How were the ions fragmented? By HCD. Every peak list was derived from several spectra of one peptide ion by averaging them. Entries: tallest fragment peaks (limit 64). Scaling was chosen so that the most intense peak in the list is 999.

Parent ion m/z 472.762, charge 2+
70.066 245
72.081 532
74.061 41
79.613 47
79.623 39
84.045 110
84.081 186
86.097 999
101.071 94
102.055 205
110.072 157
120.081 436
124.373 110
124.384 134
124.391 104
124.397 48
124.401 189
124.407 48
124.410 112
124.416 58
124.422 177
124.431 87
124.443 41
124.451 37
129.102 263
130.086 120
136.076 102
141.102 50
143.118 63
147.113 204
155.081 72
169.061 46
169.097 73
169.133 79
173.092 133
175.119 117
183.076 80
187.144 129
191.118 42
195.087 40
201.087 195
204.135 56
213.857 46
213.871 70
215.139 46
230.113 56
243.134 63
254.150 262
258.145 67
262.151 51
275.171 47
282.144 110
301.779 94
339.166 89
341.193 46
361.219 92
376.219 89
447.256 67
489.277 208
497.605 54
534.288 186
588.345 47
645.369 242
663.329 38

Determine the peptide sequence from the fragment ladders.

Precursor neutral mass is 943.509 Da (m/z 472.762, charge state 2+).

Reading from the C-terminal end, the y series starts at water plus a proton (19.018):
y1 175.119: +156.101 = R
y2 262.151: +87.032 = S
y3 361.219: +99.068 = V
y4 489.277: +128.058 = Q
y5 588.345: +99.068 = V
y6 645.369: +57.024 = G
Step from the last y ion to MH+: 299.15 = a gap, perhaps L/I + W

These steps get as far as [299.15 Da]GVQVSR, leaving the gaps open.

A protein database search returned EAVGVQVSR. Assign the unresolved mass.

299.15: EAV, 299.148 by calculation
The peptide's calculated mass is 943.509 Da.

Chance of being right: 99%
Matched peaks: V immonium (72.081) | y6 (645.369) | y4 (489.277) | a1 (102.055) | b2 (201.087) | a2 (173.092) | y1 (175.119) | b3-H2O (282.144) | E-H2O immonium (84.045) | Q immonium (101.071) | y3 (361.219) | b4-H2O (339.166) | b2-H2O (183.076) | y2 (262.151) | y5 (588.345)